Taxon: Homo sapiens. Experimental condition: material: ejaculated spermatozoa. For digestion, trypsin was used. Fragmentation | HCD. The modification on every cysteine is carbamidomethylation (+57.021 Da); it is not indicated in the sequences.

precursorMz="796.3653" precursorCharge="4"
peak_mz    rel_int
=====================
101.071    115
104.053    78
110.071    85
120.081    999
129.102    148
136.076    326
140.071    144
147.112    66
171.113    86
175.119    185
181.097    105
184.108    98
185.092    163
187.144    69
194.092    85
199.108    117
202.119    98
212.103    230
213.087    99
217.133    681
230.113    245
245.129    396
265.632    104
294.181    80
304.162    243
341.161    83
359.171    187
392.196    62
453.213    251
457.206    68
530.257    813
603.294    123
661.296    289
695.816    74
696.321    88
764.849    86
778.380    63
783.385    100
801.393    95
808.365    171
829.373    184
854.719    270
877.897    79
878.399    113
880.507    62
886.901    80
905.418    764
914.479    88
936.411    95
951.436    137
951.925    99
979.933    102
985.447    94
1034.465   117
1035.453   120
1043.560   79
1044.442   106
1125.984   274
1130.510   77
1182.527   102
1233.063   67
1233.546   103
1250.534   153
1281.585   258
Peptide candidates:
1) QTFPFPTIYEGEKQHESEEPFMPEER (firm, 99%)
Modified residues: none
Elemental formula: C143H204N34O47S
Source protein: Small membrane A-kinase anchor protein (C2orf88, Q9BSF0)
Protein positions: 8-33
Species: Homo sapiens
Observed mass: 3181.432 Da
Fragment annotation: 101.071 (a1), 104.053 (M immonium), 110.071 (H immonium), 120.081 (F immonium), 136.076 (Y immonium), 171.113 (int PT-CO), 175.119 (y1), 181.097 (int PT-H2O), 199.108 (int PT), 202.119 (a2), 212.103 (b2-H2O), 213.087 (b2-NH3), 217.133 (int FP-CO), 230.113 (b2), 245.129 (int FP), 265.632 (y4++), 304.162 (y2), 359.171 (b3-H2O), 392.196 (int FPF), 453.213 (y7++), 457.206 (b4-NH3), 530.257 (y4), 603.294 (b5-H2O), 661.296 (y5), 801.393 (b7-H2O), 808.365 (y6), 854.719 (y21+++), 877.897 (y14-H2O++), 878.399 (y14-H2O++ M+1), 886.901 (y14++), 905.418 (y7), 914.479 (b8-H2O), 979.933 (y16++), 1034.465 (y8), 1035.453 (y17-H2O++), 1125.984 (y18++), 1130.510 (b19-H2O++), 1182.527 (y19++), 1250.534 (y10), 1281.585 (y21++)